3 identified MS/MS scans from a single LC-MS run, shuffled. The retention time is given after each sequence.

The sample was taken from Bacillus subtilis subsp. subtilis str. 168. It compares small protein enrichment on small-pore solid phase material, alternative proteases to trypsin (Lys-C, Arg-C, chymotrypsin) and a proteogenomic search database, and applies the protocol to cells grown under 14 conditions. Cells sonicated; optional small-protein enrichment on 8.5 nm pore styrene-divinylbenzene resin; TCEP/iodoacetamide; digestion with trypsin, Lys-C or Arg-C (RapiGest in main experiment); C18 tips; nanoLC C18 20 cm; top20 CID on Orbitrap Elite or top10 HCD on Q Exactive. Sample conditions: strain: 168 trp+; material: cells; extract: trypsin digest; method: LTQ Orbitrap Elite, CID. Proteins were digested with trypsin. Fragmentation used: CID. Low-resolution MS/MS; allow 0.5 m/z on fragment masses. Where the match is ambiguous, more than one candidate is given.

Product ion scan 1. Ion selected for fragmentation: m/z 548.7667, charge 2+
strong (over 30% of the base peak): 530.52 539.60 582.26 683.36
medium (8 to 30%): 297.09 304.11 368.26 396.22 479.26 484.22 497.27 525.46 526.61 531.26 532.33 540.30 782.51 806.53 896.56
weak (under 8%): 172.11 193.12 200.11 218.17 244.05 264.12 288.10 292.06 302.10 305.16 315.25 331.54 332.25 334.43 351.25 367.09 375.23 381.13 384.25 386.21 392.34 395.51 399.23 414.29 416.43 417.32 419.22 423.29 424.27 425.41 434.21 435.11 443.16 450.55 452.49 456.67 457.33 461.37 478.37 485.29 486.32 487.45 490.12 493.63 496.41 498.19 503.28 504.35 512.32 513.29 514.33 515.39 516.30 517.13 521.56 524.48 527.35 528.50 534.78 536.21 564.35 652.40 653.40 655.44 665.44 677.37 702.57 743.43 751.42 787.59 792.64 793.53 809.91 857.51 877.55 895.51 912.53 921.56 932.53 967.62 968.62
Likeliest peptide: EANVTGTGGYK
Chance of being right: 99%
Peak assignments: 297.09 -> b3-H2O, 315.25 -> b3, 396.22 -> b4-H2O, 414.29 -> b4, 424.27 -> y4, 484.22 -> y10²⁺, 497.27 -> b5-H2O, 498.19 -> b5-H2O 13C, 515.39 -> b5, 525.46 -> y5, 539.60 -> prec-H2O²⁺, 564.35 -> y6-H2O, 582.26 -> y6, 655.44 -> b7-H2O, 665.44 -> y7-H2O, 683.36 -> y7, 782.51 -> y8, 896.56 -> y9, 932.53 -> b10-H2O, 967.62 -> y10, 968.62 -> y10 13C
RT: 19.7 min

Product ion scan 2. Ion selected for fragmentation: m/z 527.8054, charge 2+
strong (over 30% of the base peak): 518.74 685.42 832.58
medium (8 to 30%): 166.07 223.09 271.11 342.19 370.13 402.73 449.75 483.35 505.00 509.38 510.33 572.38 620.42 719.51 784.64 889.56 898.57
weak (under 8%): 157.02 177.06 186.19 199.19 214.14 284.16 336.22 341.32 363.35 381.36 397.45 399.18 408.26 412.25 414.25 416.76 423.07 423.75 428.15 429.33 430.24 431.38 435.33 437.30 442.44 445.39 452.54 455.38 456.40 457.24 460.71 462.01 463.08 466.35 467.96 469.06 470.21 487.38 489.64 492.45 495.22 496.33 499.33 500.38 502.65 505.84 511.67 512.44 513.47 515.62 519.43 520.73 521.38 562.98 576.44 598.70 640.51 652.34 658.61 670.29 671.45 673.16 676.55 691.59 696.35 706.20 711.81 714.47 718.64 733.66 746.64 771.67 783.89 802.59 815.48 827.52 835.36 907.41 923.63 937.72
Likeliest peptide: GVNVIHVLGF
Chance of being right: 99%
Peak assignments: 166.07 -> y1, 223.09 -> y2, 271.11 -> b3, 336.22 -> y3, 342.19 -> a4, 370.13 -> b4, 435.33 -> y4, 449.75 -> y8²⁺, 466.35 -> b5-NH3, 483.35 -> b5, 499.33 -> y9²⁺, 518.74 -> prec-H2O²⁺, 572.38 -> y5, 620.42 -> b6, 685.42 -> y6, 719.51 -> b7, 784.64 -> y7, 815.48 -> b8-NH3, 832.58 -> b8, 889.56 -> b9, 898.57 -> y8
RT: 121.1 min

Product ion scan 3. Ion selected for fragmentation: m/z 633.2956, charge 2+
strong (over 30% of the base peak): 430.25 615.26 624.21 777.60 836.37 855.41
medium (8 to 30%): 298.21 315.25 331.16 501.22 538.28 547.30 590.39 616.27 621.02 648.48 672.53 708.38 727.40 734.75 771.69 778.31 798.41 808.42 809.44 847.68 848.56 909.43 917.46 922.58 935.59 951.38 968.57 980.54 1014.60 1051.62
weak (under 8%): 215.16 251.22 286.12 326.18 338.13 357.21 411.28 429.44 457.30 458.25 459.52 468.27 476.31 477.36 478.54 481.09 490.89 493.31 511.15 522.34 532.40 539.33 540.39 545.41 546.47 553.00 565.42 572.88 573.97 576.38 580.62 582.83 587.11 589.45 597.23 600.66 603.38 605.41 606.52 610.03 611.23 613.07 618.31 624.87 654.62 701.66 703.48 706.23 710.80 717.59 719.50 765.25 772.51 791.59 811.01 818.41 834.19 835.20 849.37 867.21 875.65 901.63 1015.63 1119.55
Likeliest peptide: GDIATC[Carbamidomethyl]FADPAK
Chance of being right: 99%
Peak assignments: 286.12 -> b3, 298.21 -> y3-NH3, 315.25 -> y3, 357.21 -> b4, 430.25 -> y4, 501.22 -> y5, 547.30 -> y10²⁺, 618.31 -> b6, 624.21 -> prec-H2O²⁺, 648.48 -> y6, 808.42 -> y7, 818.41 -> b8-H2O, 836.37 -> b8, 909.43 -> y8, 951.38 -> b9, 980.54 -> y9, 1119.55 -> b11
RT: 66.7 min